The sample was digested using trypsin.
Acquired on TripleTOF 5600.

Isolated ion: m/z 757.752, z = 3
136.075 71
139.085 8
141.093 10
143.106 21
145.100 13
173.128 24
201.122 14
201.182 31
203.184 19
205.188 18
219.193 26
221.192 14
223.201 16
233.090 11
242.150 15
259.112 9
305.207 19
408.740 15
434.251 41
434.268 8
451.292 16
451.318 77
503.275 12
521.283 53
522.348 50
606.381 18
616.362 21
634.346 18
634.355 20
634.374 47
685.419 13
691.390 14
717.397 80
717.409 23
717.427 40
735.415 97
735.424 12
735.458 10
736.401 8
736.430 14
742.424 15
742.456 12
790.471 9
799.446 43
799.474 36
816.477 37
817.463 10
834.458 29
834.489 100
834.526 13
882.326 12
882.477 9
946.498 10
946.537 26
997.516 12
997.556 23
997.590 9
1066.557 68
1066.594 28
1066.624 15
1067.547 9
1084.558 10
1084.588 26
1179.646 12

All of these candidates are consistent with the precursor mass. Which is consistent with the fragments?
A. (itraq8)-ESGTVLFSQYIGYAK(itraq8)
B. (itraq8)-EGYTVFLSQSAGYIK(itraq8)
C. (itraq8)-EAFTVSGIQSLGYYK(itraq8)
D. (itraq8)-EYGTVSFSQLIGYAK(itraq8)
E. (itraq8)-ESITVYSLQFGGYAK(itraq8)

Choose E, (itraq8)-ESITVYSLQFGGYAK(itraq8). Per candidate, the matched b and y ions number 5 for A, 2 for B, 3 for C, 4 for D and 12 for E.

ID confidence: 0.99
Explained peaks: Y immonium = 136.075 | internal SI-CO = 173.128 | internal SI = 201.122 | internal LQ = 242.150 | b1 = 434.251 | y1 = 451.318 | b2-H2O = 503.275 | b2 = 521.283 | y2 = 522.348 | a3 = 606.381 | b3-H2O = 616.362 | b3 = 634.374 | y3 = 685.419 | b4-H2O = 717.409 | b4 = 735.415 | y5 = 799.474 | b5-H2O = 816.477 | b5 = 834.489 | y6 = 946.537 | b6 = 997.556 | b7-H2O = 1066.557 | b7 = 1084.588 | b8-H2O = 1179.646